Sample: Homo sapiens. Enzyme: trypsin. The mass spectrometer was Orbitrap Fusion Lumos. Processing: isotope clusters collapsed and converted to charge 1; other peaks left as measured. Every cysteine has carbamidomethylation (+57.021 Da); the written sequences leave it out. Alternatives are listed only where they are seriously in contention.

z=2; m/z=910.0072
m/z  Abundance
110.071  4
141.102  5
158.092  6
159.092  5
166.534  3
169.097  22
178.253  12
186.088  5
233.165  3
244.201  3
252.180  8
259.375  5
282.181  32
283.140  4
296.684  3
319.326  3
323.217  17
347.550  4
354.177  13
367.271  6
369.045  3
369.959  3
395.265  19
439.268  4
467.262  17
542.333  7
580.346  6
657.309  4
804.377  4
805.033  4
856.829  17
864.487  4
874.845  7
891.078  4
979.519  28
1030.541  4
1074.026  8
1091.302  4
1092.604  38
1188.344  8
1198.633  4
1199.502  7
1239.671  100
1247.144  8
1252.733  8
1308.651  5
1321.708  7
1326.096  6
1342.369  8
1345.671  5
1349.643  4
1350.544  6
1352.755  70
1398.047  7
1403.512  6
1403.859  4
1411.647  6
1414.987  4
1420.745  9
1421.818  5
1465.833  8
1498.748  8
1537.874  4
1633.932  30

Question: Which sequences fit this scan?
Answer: NAPAIIFIDELDAIAPK[+8.0142] [99%]

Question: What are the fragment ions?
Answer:
| m/z | ion |
|---|---|
| 141.102 | int AP-CO |
| 158.092 | a2 |
| 169.097 | int AP |
| 186.088 | b2 |
| 252.180 | y2 |
| 282.181 | int PAI |
| 283.140 | b3 |
| 323.217 | y3 |
| 354.177 | b4 |
| 395.265 | int PAII |
| 439.268 | a5 |
| 467.262 | b5 |
| 542.333 | int PAIIF |
| 580.346 | b6 |
| 864.487 | y8 |
| 979.519 | y9 |
| 1092.604 | y10 |
| 1239.671 | y11 |
| 1352.755 | y12 |
| 1465.833 | y13 |
| 1633.932 | y15 |

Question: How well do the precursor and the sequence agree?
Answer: The calculated value is m/z 910.0082, and the resulting error is -1.1 ppm.